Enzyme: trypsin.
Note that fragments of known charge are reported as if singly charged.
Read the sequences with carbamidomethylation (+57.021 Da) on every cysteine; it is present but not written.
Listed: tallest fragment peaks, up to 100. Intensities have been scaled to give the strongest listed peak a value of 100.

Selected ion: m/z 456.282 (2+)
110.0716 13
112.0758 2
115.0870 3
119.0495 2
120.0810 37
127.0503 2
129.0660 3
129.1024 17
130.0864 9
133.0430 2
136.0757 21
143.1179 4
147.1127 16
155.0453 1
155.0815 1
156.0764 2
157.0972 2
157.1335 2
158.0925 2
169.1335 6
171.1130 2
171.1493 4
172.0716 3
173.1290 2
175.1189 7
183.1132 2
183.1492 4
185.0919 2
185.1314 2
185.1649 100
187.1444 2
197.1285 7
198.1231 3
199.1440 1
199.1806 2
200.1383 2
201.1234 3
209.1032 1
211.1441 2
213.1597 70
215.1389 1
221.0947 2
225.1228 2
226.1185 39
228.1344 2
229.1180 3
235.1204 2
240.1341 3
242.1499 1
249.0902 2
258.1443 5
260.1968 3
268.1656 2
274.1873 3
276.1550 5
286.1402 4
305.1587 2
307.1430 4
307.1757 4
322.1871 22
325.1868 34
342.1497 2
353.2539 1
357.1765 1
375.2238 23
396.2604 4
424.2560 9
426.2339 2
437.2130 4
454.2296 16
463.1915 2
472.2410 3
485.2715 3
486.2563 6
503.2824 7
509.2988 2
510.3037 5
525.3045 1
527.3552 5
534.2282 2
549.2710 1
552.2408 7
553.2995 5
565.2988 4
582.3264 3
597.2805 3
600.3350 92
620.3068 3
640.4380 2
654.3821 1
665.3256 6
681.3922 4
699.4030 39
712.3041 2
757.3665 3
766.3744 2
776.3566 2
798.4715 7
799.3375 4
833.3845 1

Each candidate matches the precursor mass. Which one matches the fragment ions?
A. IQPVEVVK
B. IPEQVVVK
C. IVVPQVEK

The answer is IVVPQVEK, option C. Looking at matched b and y ions, we get 3 for A, 3 for B and 8 for C.

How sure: 0.99
Peak assignments: 129.1024 = y_1-H2O, 130.0864 = y_1-NH3, 147.1127 = y_1, 169.1335 = internal VP-CO, 171.1493 = internal VV-CO, 185.1649 = a_2, 197.1285 = internal VP, 198.1231 = internal PQ-CO, 199.1440 = internal VV, 200.1383 = internal QV-CO, 201.1234 = internal VE-CO, 213.1597 = b_2, 226.1185 = internal PQ, 228.1344 = internal QV, 229.1180 = internal VE, 258.1443 = y_2-H2O, 276.1550 = y_2, 325.1868 = internal VPQ, 357.1765 = internal QVE, 375.2238 = y_3, 424.2560 = internal VVPQ, 454.2296 = internal PQVE, 485.2715 = y_4-H2O, 486.2563 = y_4-NH3, 503.2824 = y_4, 582.3264 = y_5-H2O, 600.3350 = y_5, 681.3922 = y_6-H2O, 699.4030 = y_6, 798.4715 = y_7